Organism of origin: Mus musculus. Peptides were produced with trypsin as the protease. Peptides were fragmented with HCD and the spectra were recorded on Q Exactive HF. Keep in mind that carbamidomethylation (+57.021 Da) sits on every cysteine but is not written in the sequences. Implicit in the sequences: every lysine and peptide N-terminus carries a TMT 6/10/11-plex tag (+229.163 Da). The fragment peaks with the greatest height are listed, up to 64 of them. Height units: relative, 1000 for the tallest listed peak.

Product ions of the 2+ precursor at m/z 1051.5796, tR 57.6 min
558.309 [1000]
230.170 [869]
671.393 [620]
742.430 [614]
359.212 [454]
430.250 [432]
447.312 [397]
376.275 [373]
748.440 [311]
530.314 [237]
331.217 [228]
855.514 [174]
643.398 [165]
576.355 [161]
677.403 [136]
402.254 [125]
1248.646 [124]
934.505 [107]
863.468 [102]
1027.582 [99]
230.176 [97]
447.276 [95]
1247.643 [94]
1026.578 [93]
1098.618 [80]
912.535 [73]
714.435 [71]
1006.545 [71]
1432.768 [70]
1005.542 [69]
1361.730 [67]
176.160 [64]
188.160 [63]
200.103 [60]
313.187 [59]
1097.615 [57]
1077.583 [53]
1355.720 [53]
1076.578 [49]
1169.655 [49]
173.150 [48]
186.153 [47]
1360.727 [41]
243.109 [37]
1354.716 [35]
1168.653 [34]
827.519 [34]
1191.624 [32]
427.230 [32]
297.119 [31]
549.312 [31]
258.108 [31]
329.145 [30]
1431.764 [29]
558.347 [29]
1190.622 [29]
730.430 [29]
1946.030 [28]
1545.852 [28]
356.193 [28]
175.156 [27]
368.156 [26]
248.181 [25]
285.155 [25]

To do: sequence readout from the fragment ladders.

Precursor record: m/z 1051.5796 | charge 2+ | neutral mass 2101.145 Da.

y ions read from the C-terminal end; the starting point is water plus a proton (19.018):
y1 376.275: +357.257 = K(+229.16)
y2 447.312: +71.037 = A
y3 576.355: +129.043 = E
y4 677.403: +101.048 = T
y5 748.440: +71.037 = A
y6 863.468: +115.028 = D
y7 934.505: +71.037 = A
y8 1005.542: +71.037 = A
y9 1076.578: +71.036 = A
y10 1190.622: +114.044 = N
y11 1247.643: +57.021 = G
y12 1360.727: +113.084 = L/I
y13 1431.764: +71.037 = A
Final y -> MH+: 670.39 = a gap, not read here

Start at 1.007 (a proton) and follow the b series from the N-terminus:
b1 359.212: +358.205 = E with the terminal +229.16
b2 430.250: +71.038 = A
b3 558.309: +128.059 = Q
b4 671.393: +113.084 = L/I
b5 742.430: +71.037 = A
b6 855.514: +113.084 = L/I
b7 912.535: +57.021 = G
b8 1026.578: +114.043 = N
b9 1097.615: +71.037 = A
b10 1168.653: +71.038 = A
b 1354.716: +186.063 = a gap that fits W, or A + D, or E + G (order open)

The matched peptide reads EAQLALGNAAADATEAK and has a calculated mass of 2101.142 Da. The steps do not tell L from I, so the letters chosen there are not shown by the ladders.

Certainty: confident
Peaks accounted for:
558.31 b3
230.17 tag ion
671.39 b4
742.43 b5
359.21 b1
430.25 b2
447.31 y2
376.28 y1
748.44 y5
530.31 a3
331.22 a1
855.51 b6
643.40 a4
576.36 y3
677.40 y4
402.25 a2
1248.65 y11 isotope
934.51 y7
863.47 y6
1027.58 b8 isotope
1247.64 y11
1026.58 b8
912.54 b7
714.44 a5
1006.55 y8 isotope
1005.54 y8
1361.73 y12 isotope
200.10 internal AQ
313.19 internal AQL
1097.62 b9
1077.58 y9 isotope
1355.72 b12 isotope
1076.58 y9
1169.66 b10 isotope
1360.73 y12
243.11 internal GNA
1354.72 b12
1168.65 b10
827.52 a6
1191.62 y10 isotope
258.11 internal AAD
329.15 internal AAAD
1431.76 y13
558.35 y3-H2O
1190.62 y10
730.43 y5-H2O
356.19 internal ALGN
285.16 internal LGN